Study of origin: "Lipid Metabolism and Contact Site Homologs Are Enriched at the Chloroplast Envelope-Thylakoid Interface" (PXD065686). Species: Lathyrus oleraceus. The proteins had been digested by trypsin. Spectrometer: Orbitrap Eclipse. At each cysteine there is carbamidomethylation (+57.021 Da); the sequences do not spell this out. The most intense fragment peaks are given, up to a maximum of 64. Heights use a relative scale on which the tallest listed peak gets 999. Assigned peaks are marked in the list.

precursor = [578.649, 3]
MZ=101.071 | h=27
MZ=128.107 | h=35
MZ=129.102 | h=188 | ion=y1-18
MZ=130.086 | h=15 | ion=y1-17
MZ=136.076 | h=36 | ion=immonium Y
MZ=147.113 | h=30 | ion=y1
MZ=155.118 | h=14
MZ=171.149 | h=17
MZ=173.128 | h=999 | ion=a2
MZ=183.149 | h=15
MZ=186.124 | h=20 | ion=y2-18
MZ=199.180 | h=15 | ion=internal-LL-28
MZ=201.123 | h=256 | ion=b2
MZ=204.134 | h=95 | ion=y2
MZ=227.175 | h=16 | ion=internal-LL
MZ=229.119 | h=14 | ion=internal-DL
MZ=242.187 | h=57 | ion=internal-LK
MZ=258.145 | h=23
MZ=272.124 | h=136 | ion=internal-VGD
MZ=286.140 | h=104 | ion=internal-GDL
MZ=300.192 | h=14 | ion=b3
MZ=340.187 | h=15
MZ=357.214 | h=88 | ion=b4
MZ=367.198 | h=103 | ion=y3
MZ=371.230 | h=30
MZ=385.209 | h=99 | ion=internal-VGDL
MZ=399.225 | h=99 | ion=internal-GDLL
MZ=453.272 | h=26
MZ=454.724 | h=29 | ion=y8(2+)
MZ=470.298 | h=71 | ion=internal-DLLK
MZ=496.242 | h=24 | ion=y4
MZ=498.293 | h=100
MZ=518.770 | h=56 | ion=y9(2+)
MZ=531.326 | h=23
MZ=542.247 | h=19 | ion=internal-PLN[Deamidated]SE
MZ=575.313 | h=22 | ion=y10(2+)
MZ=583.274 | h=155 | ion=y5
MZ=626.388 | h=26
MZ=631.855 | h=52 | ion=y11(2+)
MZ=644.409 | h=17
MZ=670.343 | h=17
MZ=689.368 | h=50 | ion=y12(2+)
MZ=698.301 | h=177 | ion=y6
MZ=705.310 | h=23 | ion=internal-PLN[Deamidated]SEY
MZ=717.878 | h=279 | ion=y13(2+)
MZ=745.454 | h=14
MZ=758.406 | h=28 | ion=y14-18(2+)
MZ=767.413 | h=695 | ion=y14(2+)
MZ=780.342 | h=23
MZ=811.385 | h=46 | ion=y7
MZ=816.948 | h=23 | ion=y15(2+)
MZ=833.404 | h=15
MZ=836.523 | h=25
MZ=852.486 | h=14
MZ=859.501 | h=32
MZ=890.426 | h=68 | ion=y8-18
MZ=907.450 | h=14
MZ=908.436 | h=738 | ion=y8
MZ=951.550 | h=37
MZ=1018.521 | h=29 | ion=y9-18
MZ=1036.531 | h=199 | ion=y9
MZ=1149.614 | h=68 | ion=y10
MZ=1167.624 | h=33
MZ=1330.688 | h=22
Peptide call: TVVGDLLKPLN[Deamidated]SEYGK
How sure: 99%
Formula: C78H128N18O26 | Theoretical neutral mass: 1732.9247 Da | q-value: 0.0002 | Species: Pisum sativum | Measured neutral mass: 1732.925 Da